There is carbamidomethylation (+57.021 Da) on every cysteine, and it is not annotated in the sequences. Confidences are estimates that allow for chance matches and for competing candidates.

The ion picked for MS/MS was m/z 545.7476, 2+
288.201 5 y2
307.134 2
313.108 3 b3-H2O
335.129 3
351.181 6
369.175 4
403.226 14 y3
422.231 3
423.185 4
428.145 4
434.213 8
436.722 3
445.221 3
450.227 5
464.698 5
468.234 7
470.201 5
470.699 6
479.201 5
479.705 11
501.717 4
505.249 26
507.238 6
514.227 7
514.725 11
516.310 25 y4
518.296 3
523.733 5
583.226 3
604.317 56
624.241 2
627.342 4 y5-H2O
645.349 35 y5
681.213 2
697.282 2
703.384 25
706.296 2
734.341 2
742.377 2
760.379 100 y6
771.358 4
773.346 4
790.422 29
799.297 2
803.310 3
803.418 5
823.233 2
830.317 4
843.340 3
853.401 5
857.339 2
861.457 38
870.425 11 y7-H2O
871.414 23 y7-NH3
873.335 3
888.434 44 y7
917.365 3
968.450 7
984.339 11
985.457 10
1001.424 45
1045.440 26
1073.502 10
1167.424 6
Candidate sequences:
#1 DSQDELDLR, 0.99
Molecular formula: C43H71N13O20 | Monoisotopic mass: 1089.4938 Da | Error: -12.1 ppm | Share of listed intensity explained: 36% | Bond coverage: 6 of 8 | Observed mass: 1089.481 Da | Residues the ladder does not order: D1-S2, L8-R9
Probable second peptide in the scan: EVASVVAAGMR (2+), giving 434.213 -> y4, 505.249 -> y5, 604.317 -> y6, 703.384 -> y7, 790.422 -> y8, 861.457 -> y9

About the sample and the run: Species of origin: Periconia digitata. The digest was prepared with trypsin. Measured on timsTOF Pro.